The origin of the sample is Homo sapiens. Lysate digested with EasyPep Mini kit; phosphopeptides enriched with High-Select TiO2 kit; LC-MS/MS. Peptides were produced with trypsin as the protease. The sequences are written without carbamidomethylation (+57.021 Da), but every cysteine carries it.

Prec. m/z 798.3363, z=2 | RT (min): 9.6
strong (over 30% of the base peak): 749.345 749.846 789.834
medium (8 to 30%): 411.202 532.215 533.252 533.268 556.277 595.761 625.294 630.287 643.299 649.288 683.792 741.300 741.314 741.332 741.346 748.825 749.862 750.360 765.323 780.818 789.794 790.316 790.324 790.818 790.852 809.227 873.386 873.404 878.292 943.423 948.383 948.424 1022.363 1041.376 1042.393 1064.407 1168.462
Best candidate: PTTQQS[+79.9663]PQDEQEK, 90%
Chemical formula: C61H99N18O30P
Monoisotopic mass: 1594.6512 Da
Mass error: +4.3 ppm
Explained intensity: 30%
Peak assignments:
- p-H3PO4++, 749.345
- p-NH3++, 789.834
- b8, 948.383
- b6-H3PO4, 625.294
- y4, 533.252
- b5, 556.277
- y9, 1168.462
- y7, 873.386
- y12-NH3++, 741.300
- y8-H2O, 1022.363